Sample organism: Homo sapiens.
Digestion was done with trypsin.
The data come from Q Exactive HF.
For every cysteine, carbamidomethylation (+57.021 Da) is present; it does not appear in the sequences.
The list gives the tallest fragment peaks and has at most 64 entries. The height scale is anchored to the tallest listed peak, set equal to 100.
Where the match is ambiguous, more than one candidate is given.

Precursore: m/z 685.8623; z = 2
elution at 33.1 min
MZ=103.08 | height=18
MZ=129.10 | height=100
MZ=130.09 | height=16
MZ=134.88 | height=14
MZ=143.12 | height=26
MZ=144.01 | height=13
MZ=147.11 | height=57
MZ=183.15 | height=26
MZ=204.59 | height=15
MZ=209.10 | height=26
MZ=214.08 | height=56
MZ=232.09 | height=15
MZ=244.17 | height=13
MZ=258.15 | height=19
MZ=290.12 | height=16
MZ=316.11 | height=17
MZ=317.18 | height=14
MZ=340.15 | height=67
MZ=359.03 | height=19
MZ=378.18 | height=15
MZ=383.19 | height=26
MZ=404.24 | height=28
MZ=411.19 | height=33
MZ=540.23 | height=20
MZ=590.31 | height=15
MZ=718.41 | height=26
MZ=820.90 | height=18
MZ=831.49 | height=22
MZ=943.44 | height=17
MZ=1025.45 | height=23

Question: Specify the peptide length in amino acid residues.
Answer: A total of 12 residues.

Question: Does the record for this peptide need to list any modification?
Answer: Yes, cyclisation to pyroglutamate on the N-terminus.

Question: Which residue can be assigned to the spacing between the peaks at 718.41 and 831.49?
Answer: A residue mass of 113.08, that of leucine or isoleucine (L/I), matches the observed gap of 113.08.

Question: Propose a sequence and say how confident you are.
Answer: (pyro)-QLDAEIKADKEK (prob. 0.99)

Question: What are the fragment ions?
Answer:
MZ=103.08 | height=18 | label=?
MZ=129.10 | height=100 | label=y1-H2O+
MZ=130.09 | height=16 | label=y1-NH3+
MZ=134.88 | height=14 | label=?
MZ=143.12 | height=26 | label=?
MZ=144.01 | height=13 | label=?
MZ=147.11 | height=57 | label=y1+
MZ=183.15 | height=26 | label=?
MZ=204.59 | height=15 | label=?
MZ=209.10 | height=26 | label=?
MZ=214.08 | height=56 | label=?
MZ=232.09 | height=15 | label=?
MZ=244.17 | height=13 | label=?
MZ=258.15 | height=19 | label=y2-H2O+
MZ=290.12 | height=16 | label=?
MZ=316.11 | height=17 | label=int(DAE)
MZ=317.18 | height=14 | label=?
MZ=340.15 | height=67 | label=b3+
MZ=359.03 | height=19 | label=?
MZ=378.18 | height=15 | label=?
MZ=383.19 | height=26 | label=a4+
MZ=404.24 | height=28 | label=y3+
MZ=411.19 | height=33 | label=b4+
MZ=540.23 | height=20 | label=b5+
MZ=590.31 | height=15 | label=y5+
MZ=718.41 | height=26 | label=y6+
MZ=820.90 | height=18 | label=?
MZ=831.49 | height=22 | label=y7+
MZ=943.44 | height=17 | label=?
MZ=1025.45 | height=23 | label=?

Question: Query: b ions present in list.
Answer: b3, b4 and b5.

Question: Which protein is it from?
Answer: WD repeat-containing protein 91 (WDR91, A4D1P6), residues 27 to 38.